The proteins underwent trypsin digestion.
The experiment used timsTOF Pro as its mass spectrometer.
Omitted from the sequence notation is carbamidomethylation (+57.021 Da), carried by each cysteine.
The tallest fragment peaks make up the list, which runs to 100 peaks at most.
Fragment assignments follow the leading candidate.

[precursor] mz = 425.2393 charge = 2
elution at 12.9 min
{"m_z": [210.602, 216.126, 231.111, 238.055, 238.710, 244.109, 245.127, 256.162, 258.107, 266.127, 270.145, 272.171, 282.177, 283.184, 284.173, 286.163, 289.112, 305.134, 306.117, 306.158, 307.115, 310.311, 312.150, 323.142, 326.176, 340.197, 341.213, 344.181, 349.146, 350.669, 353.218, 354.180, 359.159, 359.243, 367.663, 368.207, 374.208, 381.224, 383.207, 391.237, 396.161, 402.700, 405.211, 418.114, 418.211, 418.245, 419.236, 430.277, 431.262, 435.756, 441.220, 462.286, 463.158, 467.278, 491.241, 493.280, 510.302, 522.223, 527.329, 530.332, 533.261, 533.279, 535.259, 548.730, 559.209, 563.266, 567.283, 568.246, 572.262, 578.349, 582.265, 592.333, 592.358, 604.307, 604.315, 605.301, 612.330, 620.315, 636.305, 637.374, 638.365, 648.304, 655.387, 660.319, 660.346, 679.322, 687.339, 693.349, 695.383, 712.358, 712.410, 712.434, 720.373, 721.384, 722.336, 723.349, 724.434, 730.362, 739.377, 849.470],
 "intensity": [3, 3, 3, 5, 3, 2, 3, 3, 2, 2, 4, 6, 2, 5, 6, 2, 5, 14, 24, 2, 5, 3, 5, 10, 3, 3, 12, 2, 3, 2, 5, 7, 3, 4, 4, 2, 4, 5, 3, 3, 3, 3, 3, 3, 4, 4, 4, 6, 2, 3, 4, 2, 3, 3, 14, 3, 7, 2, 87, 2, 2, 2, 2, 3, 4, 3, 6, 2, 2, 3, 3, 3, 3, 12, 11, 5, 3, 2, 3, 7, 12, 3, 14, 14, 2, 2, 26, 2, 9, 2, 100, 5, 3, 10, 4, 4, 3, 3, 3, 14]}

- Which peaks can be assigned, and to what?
  y3 +LAR 359.243 | y4 +A 430.277 | y5 +P 527.329 | y6 +Q 655.387 | y7 +G 712.410 | b3 +HGQ 323.142 | b4^2+ +P 210.602 | b5 +A 491.241 | b6 +L 604.315 | y5-NH3 510.302 | y6-NH3 638.365 | y7-NH3 695.383 | b3-H2O 305.134 | b3-NH3 306.117 | prec 849.470 | internal PALA 353.218 | internal GQPA 354.180

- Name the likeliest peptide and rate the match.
  HGQPALAR (prob. 99%)

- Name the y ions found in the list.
  y3, y4, y5, y6 and y7.